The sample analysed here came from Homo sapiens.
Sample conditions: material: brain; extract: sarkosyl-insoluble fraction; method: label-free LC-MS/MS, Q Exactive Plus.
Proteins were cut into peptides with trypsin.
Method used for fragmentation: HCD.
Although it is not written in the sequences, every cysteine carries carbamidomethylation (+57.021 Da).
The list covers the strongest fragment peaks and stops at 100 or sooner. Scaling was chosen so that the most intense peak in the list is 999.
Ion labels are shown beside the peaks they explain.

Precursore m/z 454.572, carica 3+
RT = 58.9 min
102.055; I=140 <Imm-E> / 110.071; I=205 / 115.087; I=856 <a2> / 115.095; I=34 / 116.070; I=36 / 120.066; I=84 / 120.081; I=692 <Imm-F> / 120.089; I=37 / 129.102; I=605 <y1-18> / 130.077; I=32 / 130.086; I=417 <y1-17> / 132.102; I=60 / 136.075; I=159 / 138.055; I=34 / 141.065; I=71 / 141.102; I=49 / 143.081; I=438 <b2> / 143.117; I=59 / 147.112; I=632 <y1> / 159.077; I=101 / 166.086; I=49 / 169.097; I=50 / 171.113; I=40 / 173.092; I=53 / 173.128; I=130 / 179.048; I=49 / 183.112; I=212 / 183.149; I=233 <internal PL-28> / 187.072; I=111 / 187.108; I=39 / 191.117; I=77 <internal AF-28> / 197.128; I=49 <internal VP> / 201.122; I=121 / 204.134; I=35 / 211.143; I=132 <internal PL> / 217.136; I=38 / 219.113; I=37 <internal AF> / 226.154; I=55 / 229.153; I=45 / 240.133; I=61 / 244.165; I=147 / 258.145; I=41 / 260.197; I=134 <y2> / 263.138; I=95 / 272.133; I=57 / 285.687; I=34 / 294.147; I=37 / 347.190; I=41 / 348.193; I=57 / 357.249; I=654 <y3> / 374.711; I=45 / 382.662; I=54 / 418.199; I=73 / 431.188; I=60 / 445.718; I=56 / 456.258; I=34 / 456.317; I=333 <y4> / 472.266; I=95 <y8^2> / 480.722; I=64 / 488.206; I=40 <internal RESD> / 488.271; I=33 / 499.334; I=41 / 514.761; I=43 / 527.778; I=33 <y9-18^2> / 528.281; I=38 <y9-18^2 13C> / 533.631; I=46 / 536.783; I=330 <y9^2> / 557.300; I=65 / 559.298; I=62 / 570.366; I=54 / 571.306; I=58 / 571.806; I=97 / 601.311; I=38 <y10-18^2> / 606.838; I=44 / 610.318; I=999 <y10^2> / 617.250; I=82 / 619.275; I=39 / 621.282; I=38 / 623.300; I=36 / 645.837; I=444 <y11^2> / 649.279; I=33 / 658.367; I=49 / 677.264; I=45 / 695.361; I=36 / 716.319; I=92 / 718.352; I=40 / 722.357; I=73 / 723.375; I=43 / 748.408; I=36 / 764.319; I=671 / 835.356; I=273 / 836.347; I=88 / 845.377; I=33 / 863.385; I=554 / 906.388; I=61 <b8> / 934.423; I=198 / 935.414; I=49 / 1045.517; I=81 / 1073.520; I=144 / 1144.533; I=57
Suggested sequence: AAFERESDVPLK
Confidence: 99%
Modifications: none
Formula: C60H96N16O20
Calculated monoisotopic mass: 1360.6987 Da
Explained intensity: 54%
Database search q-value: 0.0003
Source protein: Myeloid-derived growth factor (MYDGF, Q969H8)
Residues: 126-137
Taxon: Homo sapiens
Observed mass: 1360.694 Da